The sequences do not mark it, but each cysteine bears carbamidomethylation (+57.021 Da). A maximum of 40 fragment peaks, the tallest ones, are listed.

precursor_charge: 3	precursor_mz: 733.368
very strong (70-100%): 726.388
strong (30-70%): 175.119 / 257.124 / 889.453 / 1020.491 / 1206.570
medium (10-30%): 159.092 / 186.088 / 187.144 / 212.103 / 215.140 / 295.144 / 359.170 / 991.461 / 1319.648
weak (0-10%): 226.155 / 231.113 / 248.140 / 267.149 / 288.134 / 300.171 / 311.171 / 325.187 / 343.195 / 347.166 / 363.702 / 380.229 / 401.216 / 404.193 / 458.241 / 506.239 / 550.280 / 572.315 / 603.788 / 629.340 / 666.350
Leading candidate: AGQFFVGATLWMYPGPKGDR (prob. 0.99)
Modifications: none
Monoisotopic mass: 2197.0779 Da
Matched intensity: 82%
Bond coverage: 11 of 19
Source protein: Methanol dehydrogenase (Cytochrome) large subunit apoprotein (SAMN04488557_2193, A0A1I7NHC5)
Order not fixed by the main ion series: A1-Q3, F5-T9, P16-K17, G18-D19
Ions assigned:
159.092	immonium W
175.119	y1
186.088	internal GQ
187.144	internal TL-CO
215.140	internal TL
226.155	internal PK
257.124	b3
267.149	internal FF-CO
295.144	internal FF
300.171	internal LW
343.195	internal GATL
347.166	y3
363.702	y7 2+
380.229	internal PGPK
401.216	internal TLW
404.193	b4
572.315	y5
603.788	y10 2+
629.340	y6
726.388	y7
889.453	y8
1020.491	y9
1206.570	y10
1319.648	y11

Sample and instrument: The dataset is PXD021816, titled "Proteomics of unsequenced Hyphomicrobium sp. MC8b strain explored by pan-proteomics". Sample: Hyphomicrobium sp. MC8b. Cell pellets lysed in LDS buffer with bead beating; short SDS-PAGE, single gel band in-gel trypsin digestion; nanoLC C18 90-min gradient on Q Exactive HF, Top20 data-dependent HCD, label-free quantification. The protein sample was treated with trypsin for digestion. Recorded on Q Exactive HF.